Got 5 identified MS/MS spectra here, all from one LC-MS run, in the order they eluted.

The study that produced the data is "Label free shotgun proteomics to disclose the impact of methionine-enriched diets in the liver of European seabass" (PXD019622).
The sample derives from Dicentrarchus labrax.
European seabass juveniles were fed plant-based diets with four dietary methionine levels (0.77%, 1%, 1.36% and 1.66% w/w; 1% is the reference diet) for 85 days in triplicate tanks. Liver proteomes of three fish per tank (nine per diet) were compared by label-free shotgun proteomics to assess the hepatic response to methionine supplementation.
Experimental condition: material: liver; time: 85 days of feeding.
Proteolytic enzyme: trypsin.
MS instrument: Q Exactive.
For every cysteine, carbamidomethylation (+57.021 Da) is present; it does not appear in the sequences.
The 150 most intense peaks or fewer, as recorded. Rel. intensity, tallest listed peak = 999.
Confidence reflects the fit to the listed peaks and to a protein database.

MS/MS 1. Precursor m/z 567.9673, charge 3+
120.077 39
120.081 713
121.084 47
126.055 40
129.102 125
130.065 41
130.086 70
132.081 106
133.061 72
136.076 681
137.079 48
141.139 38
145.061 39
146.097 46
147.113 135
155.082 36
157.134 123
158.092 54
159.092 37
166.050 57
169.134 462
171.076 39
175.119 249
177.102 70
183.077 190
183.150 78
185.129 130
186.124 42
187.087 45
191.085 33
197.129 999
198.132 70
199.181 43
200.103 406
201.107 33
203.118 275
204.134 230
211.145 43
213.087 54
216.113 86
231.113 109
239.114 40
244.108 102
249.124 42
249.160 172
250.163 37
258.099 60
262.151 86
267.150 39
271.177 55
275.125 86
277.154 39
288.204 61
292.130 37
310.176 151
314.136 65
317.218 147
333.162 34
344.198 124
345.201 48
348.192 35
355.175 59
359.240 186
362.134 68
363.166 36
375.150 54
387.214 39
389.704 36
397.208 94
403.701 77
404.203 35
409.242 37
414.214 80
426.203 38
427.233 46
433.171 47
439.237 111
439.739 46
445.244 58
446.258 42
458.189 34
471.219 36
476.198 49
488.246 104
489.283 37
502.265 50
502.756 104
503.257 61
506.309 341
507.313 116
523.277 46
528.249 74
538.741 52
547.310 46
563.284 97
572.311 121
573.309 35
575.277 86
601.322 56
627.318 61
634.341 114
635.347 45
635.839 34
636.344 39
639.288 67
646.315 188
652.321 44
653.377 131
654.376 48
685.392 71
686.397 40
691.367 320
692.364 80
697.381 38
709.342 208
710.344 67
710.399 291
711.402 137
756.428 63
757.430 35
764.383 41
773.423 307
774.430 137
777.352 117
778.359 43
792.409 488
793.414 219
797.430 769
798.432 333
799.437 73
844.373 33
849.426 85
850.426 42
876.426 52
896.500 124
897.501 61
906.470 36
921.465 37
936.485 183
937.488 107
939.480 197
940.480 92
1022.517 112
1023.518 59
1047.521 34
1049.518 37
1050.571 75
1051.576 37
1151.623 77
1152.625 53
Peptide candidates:
1) LYHHTGPVSGFFALR [99%]
Annotation: 120.08 (Imm-F) | 121.08 (Imm-F isotope) | 136.08 (Imm-Y) | 137.08 (Imm-Y isotope) | 158.09 (y_1-NH3) | 175.12 (y_1) | 249.16 (a_2) | 250.16 (a_2 isotope) | 271.18 (y_2-NH3) | 277.15 (b_2) | 288.20 (y_2) | 292.13 (internal-SGF) | 355.18 (b_6 2+) | 359.24 (y_3) | 403.70 (b_7 2+) | 404.20 (b_7 2+ isotope) | 414.21 (b_3) | 489.28 (y_4-NH3) | 506.31 (y_4) | 507.31 (y_4 isotope) | 635.84 (y_12-H2O 2+) | 636.34 (y_12-H2O 2+ isotope) | 652.32 (b_5) | 653.38 (y_5) | 654.38 (y_5 isotope) | 709.34 (b_6) | 710.34 (b_6 isotope) | 710.40 (y_6) | 711.40 (y_6 isotope) | 797.43 (y_7) | 798.43 (y_7 isotope) | 799.44 (y_7 2nd isotope) | 896.50 (y_8) | 897.50 (y_8 isotope) | 1049.52 (b_10) | 1050.57 (y_10) | 1051.58 (y_10 isotope) | 1151.62 (y_11) | 1152.63 (y_11 isotope)

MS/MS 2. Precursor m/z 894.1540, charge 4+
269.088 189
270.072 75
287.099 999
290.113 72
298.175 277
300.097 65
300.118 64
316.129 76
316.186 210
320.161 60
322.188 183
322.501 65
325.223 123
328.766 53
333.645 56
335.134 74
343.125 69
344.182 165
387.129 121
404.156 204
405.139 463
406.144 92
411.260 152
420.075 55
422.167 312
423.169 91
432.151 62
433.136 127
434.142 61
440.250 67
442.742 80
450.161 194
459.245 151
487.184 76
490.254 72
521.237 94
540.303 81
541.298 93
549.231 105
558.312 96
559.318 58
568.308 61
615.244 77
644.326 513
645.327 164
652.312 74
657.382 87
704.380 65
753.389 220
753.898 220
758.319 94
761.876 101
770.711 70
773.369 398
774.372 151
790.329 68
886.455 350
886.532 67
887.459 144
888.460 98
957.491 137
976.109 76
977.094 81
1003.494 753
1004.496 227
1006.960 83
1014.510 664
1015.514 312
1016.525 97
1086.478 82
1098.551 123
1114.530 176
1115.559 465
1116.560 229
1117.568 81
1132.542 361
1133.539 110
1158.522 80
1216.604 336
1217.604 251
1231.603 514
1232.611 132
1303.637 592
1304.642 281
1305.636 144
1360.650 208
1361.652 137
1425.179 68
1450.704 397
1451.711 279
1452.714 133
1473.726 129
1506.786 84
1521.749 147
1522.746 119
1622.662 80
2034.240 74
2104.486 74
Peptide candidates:
1) DNGYVTPVKDQGQCGSCWAFSTTGALEGQHFR [99%]
Annotation: 269.09 (b_3-H2O) | 270.07 (b_3-NH3) | 287.10 (b_3) | 298.18 (internal-VTP) | 320.16 (internal-GYV) | 322.19 (y_2) | 325.22 (internal-PVK) | 335.13 (internal-NGY) | 422.17 (a_4) | 423.17 (a_4 isotope) | 432.15 (b_4-H2O) | 433.14 (b_4-NH3) | 434.14 (b_4-NH3 isotope) | 440.25 (internal-PVKD) | 450.16 (b_4) | 459.25 (y_3) | 521.24 (a_5) | 549.23 (b_5) | 568.31 (internal-PVKDQ) | 644.33 (y_5) | 645.33 (y_5 isotope) | 773.37 (y_6) | 774.37 (y_6 isotope) | 886.46 (y_7) | 887.46 (y_7 isotope) | 888.46 (y_7 2nd isotope) | 957.49 (y_8) | 1014.51 (y_9) | 1015.51 (y_9 isotope) | 1016.53 (y_9 2nd isotope) | 1086.48 (y_19 2+) | 1115.56 (y_10) | 1116.56 (y_10 isotope) | 1117.57 (y_10 2nd isotope) | 1216.60 (y_11) | 1217.60 (y_11 isotope) | 1303.64 (y_12) | 1304.64 (y_12 isotope) | 1305.64 (y_12 2nd isotope) | 1450.70 (y_13) | 1451.71 (y_13 isotope) | 1452.71 (y_13 2nd isotope) | 1521.75 (y_14) | 1522.75 (y_14 isotope)

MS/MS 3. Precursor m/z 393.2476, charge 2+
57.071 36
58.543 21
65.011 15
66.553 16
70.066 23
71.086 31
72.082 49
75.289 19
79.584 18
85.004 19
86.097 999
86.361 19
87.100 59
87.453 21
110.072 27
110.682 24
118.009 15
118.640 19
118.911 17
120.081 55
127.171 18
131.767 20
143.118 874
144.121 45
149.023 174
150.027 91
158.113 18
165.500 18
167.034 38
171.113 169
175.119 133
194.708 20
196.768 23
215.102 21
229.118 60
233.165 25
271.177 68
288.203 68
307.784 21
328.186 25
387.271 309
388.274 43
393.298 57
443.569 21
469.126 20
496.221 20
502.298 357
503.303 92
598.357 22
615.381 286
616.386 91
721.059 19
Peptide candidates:
1) GLLDVLR [98%]
Annotation: 72.08 (Imm-V) | 86.10 (Imm-L/I) | 87.10 (Imm-L/I isotope) | 143.12 (a_2) | 144.12 (a_2 isotope) | 171.11 (b_2) | 175.12 (y_1) | 215.10 (internal-DV) | 229.12 (internal-LD) | 271.18 (y_2-NH3) | 288.20 (y_2) | 328.19 (internal-LDV) | 387.27 (y_3) | 388.27 (y_3 isotope) | 502.30 (y_4) | 503.30 (y_4 isotope) | 598.36 (y_5-NH3) | 615.38 (y_5) | 616.39 (y_5 isotope)

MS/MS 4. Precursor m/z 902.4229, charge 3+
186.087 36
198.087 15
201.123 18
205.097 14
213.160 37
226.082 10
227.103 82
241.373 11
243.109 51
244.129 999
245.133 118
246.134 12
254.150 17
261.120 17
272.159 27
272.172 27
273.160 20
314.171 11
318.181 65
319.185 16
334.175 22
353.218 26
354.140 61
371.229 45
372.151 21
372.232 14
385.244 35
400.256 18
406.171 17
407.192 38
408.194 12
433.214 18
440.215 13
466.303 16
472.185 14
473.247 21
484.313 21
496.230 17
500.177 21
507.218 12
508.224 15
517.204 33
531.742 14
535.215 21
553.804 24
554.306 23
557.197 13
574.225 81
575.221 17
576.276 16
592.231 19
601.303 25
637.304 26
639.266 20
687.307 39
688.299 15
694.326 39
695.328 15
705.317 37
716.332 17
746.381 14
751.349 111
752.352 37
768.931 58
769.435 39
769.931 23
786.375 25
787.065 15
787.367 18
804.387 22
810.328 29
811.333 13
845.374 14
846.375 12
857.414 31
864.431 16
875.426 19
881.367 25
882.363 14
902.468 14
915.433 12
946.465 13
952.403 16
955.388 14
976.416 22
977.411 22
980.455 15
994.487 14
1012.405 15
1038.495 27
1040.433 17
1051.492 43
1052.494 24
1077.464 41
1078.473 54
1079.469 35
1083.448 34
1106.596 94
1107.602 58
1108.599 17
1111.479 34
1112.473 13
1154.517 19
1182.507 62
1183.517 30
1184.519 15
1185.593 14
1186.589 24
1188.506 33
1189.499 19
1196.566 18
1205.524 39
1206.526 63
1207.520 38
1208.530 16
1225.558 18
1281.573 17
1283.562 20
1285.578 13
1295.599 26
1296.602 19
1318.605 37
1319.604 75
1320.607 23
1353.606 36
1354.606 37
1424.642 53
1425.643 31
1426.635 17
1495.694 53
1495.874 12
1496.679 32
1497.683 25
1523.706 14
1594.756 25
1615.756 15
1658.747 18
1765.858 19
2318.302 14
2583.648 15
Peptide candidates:
1) EGGQYGLVAACAAGGQGHAMVIEAYPQ [90%]
Annotation: 186.09 (internal-GQ) | 213.16 (internal-LV) | 226.08 (b_3-H2O) | 227.10 (y_2-NH3) | 243.11 (internal-GGQ) | 244.13 (y_2) | 245.13 (y_2 isotope) | 246.13 (y_2 2nd isotope) | 314.17 (internal-IEA) | 334.18 (internal-YGL) | 354.14 (b_4-H2O) | 372.15 (b_4) | 406.17 (internal-GGQY) | 407.19 (y_3) | 408.19 (y_3 isotope) | 507.22 (a_5) | 517.20 (b_5-H2O) | 535.22 (b_5) | 574.23 (b_6-H2O) | 592.23 (b_6) | 687.31 (b_7-H2O) | 688.30 (b_7-NH3) | 705.32 (b_7) | 786.38 (b_8-H2O) | 787.37 (b_8-NH3) | 804.39 (b_8) | 857.41 (b_9-H2O) | 875.43 (b_9) | 946.47 (b_10)

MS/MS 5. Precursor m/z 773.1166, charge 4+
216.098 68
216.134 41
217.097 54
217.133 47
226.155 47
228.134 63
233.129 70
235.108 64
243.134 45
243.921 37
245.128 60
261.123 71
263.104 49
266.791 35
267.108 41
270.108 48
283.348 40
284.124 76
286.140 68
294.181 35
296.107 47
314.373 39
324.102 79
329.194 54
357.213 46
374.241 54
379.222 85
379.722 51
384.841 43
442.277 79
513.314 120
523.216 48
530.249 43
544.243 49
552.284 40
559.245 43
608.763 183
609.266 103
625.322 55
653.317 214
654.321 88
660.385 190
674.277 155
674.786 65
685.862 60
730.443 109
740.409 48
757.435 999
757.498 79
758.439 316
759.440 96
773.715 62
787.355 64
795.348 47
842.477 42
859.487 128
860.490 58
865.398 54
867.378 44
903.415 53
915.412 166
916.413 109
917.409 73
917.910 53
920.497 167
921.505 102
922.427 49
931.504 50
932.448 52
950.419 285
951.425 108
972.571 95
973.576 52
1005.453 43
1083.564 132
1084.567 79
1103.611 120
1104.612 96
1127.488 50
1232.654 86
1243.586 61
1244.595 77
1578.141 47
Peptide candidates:
1) FDPDRFHPDAPKPYYCYYPFALGPR [90%]
Annotation: 235.11 (a_2) | 263.10 (b_2) | 284.12 (internal-PDA) | 329.19 (y_3) | 379.22 (y_7 2+) | 379.72 (y_7 2+ isotope) | 442.28 (y_4) | 513.31 (y_5) | 552.28 (internal-KPYY) | 653.32 (internal-PDRFH) | 654.32 (internal-PDRFH isotope) | 660.39 (y_6) | 740.41 (y_7-NH3) | 757.44 (y_7) | 758.44 (y_7 isotope) | 759.44 (y_7 2nd isotope) | 915.41 (b_7) | 916.41 (b_7 isotope) | 917.41 (b_7 2nd isotope) | 920.50 (y_8) | 921.51 (y_8 isotope) | 1083.56 (y_9) | 1084.57 (y_9 isotope) | 1127.49 (b_9) | 1243.59 (y_10) | 1244.60 (y_10 isotope)